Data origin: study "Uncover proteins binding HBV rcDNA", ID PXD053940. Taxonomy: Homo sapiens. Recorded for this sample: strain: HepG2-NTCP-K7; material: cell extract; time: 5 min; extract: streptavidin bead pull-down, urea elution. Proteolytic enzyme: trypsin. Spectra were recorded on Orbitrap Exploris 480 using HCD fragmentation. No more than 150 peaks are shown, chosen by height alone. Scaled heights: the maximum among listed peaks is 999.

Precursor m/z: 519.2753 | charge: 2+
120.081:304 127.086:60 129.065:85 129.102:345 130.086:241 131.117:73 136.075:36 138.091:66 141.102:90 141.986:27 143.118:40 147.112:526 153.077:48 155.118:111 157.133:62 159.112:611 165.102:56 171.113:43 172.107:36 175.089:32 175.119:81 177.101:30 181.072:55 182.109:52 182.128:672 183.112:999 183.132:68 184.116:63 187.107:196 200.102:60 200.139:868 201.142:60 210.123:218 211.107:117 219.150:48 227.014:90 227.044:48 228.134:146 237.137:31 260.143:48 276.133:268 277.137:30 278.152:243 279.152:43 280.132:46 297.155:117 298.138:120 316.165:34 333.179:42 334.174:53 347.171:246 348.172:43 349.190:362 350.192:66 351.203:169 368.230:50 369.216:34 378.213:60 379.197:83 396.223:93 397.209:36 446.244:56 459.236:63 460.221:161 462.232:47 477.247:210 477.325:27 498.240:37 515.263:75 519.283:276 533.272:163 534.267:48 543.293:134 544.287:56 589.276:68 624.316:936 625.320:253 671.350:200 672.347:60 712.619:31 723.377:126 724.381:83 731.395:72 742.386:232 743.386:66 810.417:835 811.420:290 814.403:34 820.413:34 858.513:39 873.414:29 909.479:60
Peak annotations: 120.081 [Imm-F]; 129.102 [y1-H2O]; 130.086 [y1-NH3]; 147.112 [y1]; 159.112 [int. VS-CO]; 172.107 [int. QA-CO]; 187.107 [int. VS]; 200.102 [int. QA]; 200.139 [a2]; 201.142 [a2 13C]; 210.123 [b2-H2O]; 211.107 [b2-NH3]; 228.134 [b2]; 260.143 [y2-H2O]; 276.133 [int. FQ]; 277.137 [int. FQ 13C]; 278.152 [y2]; 279.152 [y2 13C]; 297.155 [b3-H2O]; 298.138 [b3-NH3]; 316.165 [int. SVF-H2O]; 334.174 [int. SVF]; 347.171 [int. FQA]; 348.172 [int. FQA 13C]; 349.190 [y3]; 350.192 [y3 13C]; 396.223 [b4-H2O]; 397.209 [b4-NH3]; 446.244 [y8-H2O++]; 459.236 [y4-H2O]; 460.221 [y4-NH3]; 462.232 [int. SVFQ]; 477.247 [y4]; 543.293 [b5-H2O]; 624.316 [y5]; 625.320 [y5 13C]; 671.350 [b6-H2O]; 723.377 [y6]; 724.381 [y6 13C]; 742.386 [b7-H2O]; 743.386 [b7-H2O 13C]; 810.417 [y7]; 811.420 [y7 13C]; 909.479 [y8]
Leading candidate: QVSVFQAMK (0.99)
Modified residues: none
Formula: C46H76N12O13S
Calculated monoisotopic mass: 1036.5376 Da
Share of listed intensity explained: 67%
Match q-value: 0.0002
Species: Homo sapiens